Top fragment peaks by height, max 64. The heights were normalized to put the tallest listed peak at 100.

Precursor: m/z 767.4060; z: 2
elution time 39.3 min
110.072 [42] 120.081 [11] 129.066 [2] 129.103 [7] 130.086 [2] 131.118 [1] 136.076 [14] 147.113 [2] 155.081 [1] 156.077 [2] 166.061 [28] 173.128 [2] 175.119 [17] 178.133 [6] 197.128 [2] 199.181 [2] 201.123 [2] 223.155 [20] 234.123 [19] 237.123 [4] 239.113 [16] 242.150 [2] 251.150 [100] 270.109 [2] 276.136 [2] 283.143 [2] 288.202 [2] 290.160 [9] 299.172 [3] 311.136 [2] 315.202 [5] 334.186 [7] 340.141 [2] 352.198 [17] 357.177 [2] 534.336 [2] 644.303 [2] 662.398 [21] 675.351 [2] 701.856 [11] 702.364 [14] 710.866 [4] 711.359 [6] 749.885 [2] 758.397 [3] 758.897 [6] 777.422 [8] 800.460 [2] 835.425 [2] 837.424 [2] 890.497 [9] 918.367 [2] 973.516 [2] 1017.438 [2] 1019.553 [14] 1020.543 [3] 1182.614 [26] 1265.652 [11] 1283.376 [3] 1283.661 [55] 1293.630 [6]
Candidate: LHTYELDQFVLR
Conf.: confident, 99%
Modifications: none
Calculated monoisotopic mass: 1532.7987 Da
Explained intensity: 72%
Bond coverage: 10 of 11
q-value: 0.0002
Identified fragments: 110.072 (imm H), 120.081 (imm F), 136.076 (imm Y), 175.119 (y1+), 223.155 (a2+), 239.113 (internal HT), 251.150 (b2+), 276.136 (internal QF), 288.202 (y2+), 334.186 (b3-H2O+), 352.198 (b3+), 357.177 (internal LDQ), 534.336 (y4+), 644.303 (b5+), 662.398 (y5+), 701.856 (y11-H2O++), 710.866 (y11++), 758.397 (p-H2O++), 758.897 (p-NH3++), 777.422 (y6+), 1019.553 (y8+), 1182.614 (y9+), 1265.652 (y10-H2O+), 1283.661 (y10+)

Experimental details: The sample material stems from Salmonella enterica subsp. enterica serovar Cerro. Recorded for this sample: strain: Cerro 87; material: cell lysate pull-down; medium: LB; treatment: PT-modified DNA probe B12 pull-down. The proteins were cleaved with trypsin. Measured on Q Exactive.